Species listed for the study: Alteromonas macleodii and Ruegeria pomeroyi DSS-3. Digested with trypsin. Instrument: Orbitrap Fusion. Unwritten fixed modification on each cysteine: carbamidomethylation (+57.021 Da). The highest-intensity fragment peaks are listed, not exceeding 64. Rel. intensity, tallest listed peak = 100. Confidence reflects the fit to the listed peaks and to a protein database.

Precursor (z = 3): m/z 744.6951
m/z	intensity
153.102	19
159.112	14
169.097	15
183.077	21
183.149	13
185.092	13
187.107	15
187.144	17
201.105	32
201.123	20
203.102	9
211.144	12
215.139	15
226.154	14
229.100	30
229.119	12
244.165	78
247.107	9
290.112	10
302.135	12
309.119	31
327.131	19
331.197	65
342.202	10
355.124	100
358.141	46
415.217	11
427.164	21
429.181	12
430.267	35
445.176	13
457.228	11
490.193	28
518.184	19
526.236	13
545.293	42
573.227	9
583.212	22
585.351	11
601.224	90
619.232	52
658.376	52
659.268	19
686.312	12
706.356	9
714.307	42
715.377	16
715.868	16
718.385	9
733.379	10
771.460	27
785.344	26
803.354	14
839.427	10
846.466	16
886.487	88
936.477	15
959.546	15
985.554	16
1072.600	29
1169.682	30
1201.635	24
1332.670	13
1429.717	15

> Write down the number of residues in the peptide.
Residues: 21.

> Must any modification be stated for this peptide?
Yes, it carries cyclisation to pyroglutamate on the N-terminus.

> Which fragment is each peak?
| m/z | ion |
|---|---|
| 355.124 | b4 |
| 601.224 | b6-H2O |
| 886.487 | y8 |
| 244.165 | y2 |
| 331.197 | y3 |
| 658.376 | y6 |
| 619.232 | b6 |
| 358.141 | internal PME |
| 714.307 | b7-H2O |
| 545.293 | y5 |
| 430.267 | y4 |
| 201.105 | internal PM-CO |
| 229.100 | internal PM |
| 490.193 | a5 |
| 771.460 | y7 |
| 785.344 | b8-H2O |
| 1201.635 | y11 |
| 183.077 | b2 |
| 201.123 | internal DL-CO |
| 327.131 | a4 |
| 518.184 | b5 |
| 659.268 | internal PMESVD |
| 187.144 | internal TL-CO |
| 985.554 | y9 |
| 187.107 | internal SV |
| 1429.717 | y13 |
| 215.139 | internal TL |
| 169.097 | internal AP |
| 226.154 | y2-H2O |
| 159.112 | internal SV-CO |
| 803.354 | b8 |
| 185.092 | internal SP |
| 445.176 | internal PMES |
| 1332.670 | y12 |
| 229.119 | internal DL |
| 302.135 | internal SVD |
| 429.181 | internal APME |
| 457.228 | internal DLID |
| 415.217 | internal SVDL |
| 342.202 | internal DLI |
| 706.356 | y13-H2O++ |

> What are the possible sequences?
(-17.03)-QAGDYTLAPMESVDLIDVSPK (very strong)